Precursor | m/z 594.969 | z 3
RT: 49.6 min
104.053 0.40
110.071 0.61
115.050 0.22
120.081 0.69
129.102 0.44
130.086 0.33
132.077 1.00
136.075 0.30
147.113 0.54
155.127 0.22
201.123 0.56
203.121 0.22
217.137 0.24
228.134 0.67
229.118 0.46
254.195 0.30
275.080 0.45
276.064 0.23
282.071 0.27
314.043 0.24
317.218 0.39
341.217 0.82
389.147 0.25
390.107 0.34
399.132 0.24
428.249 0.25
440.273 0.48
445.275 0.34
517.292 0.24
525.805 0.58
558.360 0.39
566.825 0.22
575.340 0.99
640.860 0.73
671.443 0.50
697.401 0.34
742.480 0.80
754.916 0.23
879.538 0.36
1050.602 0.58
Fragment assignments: 147.113 [y1]; 317.218 [y3]; 445.275 [y4]; 558.360 [y5]; 671.443 [y6]; 742.480 [y7]; 879.538 [y8]; 440.273 [y8^2]; 1050.602 [y10]; 525.805 [y10^2]; 575.340 [y11^2]; 640.860 [y12^2]; 697.401 [y13^2]; 754.916 [y14^2]; 275.080 [b2]; 390.107 [b3]; 129.102 [y1-H2O]; 130.086 [y1-NH3]; 428.249 [y4-NH3]; 517.292 [y10-NH3^2]; 566.825 [y11-NH3^2]; 201.123 [internal-DL-CO]; 229.118 [internal-DL]; 276.064 [internal-C(cam)D]; 389.147 [internal-C(cam)DL]; 104.053 [M immonium]; 110.071 [H immonium]
Suggested sequence: NC(cam)DLMVGNHALIQGLK
Posterior probability: 0.99
PTMs: carbamidomethylation on C2 | Intensity explained: 69% | Residues the ladder does not order: N1-C2, G7-N8, G14-L15

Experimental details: The biological source of the sample is Homo sapiens. Experimental condition: strain: HEK293; material: cells; extract: total proteome; method: SILAC labelling; fraction: 06. Cleaved with trypsin. Spectra were acquired by HCD fragmentation.